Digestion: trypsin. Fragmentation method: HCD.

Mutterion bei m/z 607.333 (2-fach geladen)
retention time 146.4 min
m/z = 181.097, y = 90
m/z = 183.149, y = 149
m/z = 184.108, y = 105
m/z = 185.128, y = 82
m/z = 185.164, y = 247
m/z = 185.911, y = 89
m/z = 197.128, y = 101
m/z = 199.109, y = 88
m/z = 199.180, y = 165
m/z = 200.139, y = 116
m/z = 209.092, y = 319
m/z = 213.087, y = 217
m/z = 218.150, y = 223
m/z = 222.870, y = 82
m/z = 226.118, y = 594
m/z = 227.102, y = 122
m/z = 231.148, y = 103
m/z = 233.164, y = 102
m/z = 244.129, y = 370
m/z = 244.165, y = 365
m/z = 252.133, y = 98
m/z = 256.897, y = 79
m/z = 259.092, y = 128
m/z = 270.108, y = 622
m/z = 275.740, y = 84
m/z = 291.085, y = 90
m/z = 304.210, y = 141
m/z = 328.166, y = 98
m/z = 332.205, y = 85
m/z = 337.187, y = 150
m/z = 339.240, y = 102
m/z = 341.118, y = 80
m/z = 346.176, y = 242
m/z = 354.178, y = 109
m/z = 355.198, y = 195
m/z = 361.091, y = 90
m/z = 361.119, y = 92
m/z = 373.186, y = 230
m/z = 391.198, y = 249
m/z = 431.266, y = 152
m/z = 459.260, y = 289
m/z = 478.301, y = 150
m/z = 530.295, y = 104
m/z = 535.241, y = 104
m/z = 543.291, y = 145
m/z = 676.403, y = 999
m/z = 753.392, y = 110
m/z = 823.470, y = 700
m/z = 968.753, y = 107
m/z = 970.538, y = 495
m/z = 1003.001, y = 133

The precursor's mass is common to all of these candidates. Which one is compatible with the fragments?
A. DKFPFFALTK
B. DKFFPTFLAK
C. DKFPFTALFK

B

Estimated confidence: 99%
Peak labels: {"internal PT-H2O": 181.097, "internal LA": 185.128, "internal PT": 199.109, "y2-H2O+": 200.139, "y2+": 218.150, "b2-H2O+": 226.118, "b2-NH3+": 227.102, "b2+": 244.129, "internal FPT-H2O": 328.166, "internal FPT": 346.176, "b3-H2O+": 373.186, "b3+": 391.198, "internal PTFL": 459.260, "y4+": 478.301, "internal PTFLA": 530.295, "y6+": 676.403, "y7+": 823.470, "y8+": 970.538}